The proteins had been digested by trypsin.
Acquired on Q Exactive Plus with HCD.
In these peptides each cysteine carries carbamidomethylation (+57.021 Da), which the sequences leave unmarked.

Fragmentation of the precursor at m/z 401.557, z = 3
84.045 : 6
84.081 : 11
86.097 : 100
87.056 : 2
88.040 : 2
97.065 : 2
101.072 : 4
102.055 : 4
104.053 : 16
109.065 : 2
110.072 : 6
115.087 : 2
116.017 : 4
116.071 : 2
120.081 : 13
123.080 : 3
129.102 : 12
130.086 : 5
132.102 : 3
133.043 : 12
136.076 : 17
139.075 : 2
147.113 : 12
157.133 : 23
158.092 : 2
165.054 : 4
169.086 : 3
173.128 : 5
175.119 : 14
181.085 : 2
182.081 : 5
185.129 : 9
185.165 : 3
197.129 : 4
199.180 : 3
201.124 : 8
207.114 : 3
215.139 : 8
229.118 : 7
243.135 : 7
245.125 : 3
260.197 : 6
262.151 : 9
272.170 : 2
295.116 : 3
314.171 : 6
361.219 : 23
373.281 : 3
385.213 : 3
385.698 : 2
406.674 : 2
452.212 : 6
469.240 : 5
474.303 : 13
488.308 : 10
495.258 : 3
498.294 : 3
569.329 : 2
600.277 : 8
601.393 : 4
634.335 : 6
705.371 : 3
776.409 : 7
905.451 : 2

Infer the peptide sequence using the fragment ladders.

A precursor at m/z 401.557 with charge 3+ means a neutral mass of 1201.649 Da.

y ladder, read from the C-terminal end, beginning with water plus a proton (19.018):
y1 175.119: +156.101 = R
y2 262.151: +87.032 = S
y3 361.219: +99.068 = V
y4 474.303: +113.084 = L/I
y5 634.335: +160.032 = C(+57.02)
y6 705.371: +71.036 = A
y7 776.409: +71.038 = A
y8 905.451: +129.042 = E
Last y ion to whole peptide (MH+): 297.21 = residues left unassigned

Starting from a proton (1.007), the b series reads from the N-terminus:
b2 185.129: +184.122 = a gap that may be A + L/I (this step gives no order)
b? 498.294: +313.165 = residues left unassigned
b? 569.329: +71.035 = A

Between the cleavages of b 185.129 and y 905.451, by the precursor mass: 113.08 = L/I

These steps get as far as (184.122 Da)LEAACLVSR, leaving the gaps open. Each L may be isoleucine.

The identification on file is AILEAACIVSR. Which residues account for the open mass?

Gap 184.122 -> AI (184.121)
The peptide's calculated mass is 1201.649 Da.

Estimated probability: 0.99
Peak identities: 84.045 Imm-E-H2O, 86.097 Imm-L/I, 102.055 Imm-E, 133.043 Imm-C(cam), 157.133 a2, 158.092 y1-NH3, 175.119 y1, 185.129 b2, 215.139 internal LE-CO, 243.135 internal LE, 245.125 y2-NH3, 262.151 y2, 314.171 internal LEA, 361.219 y3, 474.303 y4, 498.294 b5, 569.329 b6, 634.335 y5, 705.371 y6, 776.409 y7, 905.451 y8